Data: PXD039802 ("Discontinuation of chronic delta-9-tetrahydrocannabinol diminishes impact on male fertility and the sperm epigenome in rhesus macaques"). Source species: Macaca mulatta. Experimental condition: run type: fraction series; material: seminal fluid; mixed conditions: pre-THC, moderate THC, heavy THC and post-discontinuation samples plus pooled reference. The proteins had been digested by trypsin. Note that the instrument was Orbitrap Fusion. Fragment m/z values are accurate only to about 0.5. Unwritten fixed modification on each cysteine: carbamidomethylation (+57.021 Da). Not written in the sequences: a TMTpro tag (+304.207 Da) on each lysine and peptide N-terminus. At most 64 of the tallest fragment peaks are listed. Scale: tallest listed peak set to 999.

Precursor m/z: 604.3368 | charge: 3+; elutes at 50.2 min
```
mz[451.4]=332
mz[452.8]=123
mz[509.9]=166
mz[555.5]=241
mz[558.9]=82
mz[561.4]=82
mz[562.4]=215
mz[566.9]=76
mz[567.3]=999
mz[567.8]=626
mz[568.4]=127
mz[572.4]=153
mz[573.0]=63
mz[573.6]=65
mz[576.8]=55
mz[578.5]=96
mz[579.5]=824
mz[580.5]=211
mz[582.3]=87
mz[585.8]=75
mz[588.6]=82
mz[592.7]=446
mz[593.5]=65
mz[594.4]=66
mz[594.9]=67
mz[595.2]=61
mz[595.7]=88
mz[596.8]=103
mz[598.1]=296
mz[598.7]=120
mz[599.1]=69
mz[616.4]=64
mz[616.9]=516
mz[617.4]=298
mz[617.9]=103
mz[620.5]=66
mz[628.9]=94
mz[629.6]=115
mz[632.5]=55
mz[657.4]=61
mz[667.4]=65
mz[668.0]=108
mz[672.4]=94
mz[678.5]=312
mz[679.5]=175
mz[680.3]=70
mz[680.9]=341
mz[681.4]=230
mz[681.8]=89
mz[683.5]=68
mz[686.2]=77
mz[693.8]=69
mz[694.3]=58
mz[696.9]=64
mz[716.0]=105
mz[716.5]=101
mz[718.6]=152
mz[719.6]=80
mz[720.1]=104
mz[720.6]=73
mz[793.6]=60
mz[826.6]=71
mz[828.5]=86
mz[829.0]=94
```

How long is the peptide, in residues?
Peptide length = 10 residues.

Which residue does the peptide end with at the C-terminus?
Lysine (K)

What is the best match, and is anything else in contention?
LHYGENDVQK
Confidence: high, 99%

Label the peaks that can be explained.
567.3 b7++, 579.5 y2, 616.9 b8++, 680.9 b9++, 451.4 y1, 678.5 y3, 555.5 b2, 562.4 y2-NH3, 580.5 y2 13C, 679.5 y3 13C, 509.9 b6++ or y6-H2O++, 718.6 b3, 452.8 b5++, 628.9 y8++, 719.6 b3 13C, 793.6 y4

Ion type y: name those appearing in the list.
y1, y2, y3, y4 and y8.